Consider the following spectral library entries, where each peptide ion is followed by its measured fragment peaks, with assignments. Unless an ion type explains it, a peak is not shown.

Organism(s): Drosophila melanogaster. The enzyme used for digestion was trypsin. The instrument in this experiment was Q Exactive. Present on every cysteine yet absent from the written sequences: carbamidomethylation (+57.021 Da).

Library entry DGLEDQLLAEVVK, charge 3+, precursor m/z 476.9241
{102.056, 3} [E immonium]  {129.102, 6} [y1-H2O]
{130.086, 6} [y1-NH3]  {147.113, 17} [y1]
{173.055, 3} [b2]  {185.128, 5} [internal-LA]
{201.087, 13} [internal-AE]  {244.092, 4} [internal-DQ]
{246.181, 22} [y2]  {258.144, 5} [a3]
{286.140, 10} [b3]  {300.154, 27} [internal-GLE]
{314.171, 8} [internal-LAE]  {345.248, 10} [y3]
{397.171, 6} [b4-H2O]  {413.240, 6} [internal-LAEV]
{415.179, 8} [b4]  {474.293, 10} [y4]
{530.214, 7} [b5]  {545.329, 100} [y5]
{658.268, 8} [b6]  {658.410, 79} [y6]
{771.355, 6} [b7]  {771.499, 6} [y7]
ID confidence: almost certain

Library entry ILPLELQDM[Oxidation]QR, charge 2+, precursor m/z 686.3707
{101.072, 2} [Q immonium]  {175.119, 4} [y1]
{199.181, 13} [a2]  {227.176, 6} [b2]
{340.188, 10} [internal-PLE]  {450.213, 3} [y3]
{453.270, 4} [internal-LPLE]  {486.218, 2} [internal-ELQD]
{564.277, 2} [y9-H2O²⁺]  {565.245, 5} [y4]
{629.302, 2} [y5-CH4SO]  {693.297, 12} [y5]
{742.379, 2} [y6-CH4SO]  {806.379, 14} [y6]
{871.421, 5} [y7-CH4SO]  {935.422, 22} [y7]
{1048.503, 7} [y8]  {1145.554, 100} [y9]
{1258.646, 3} [y10]
ID confidence: almost certain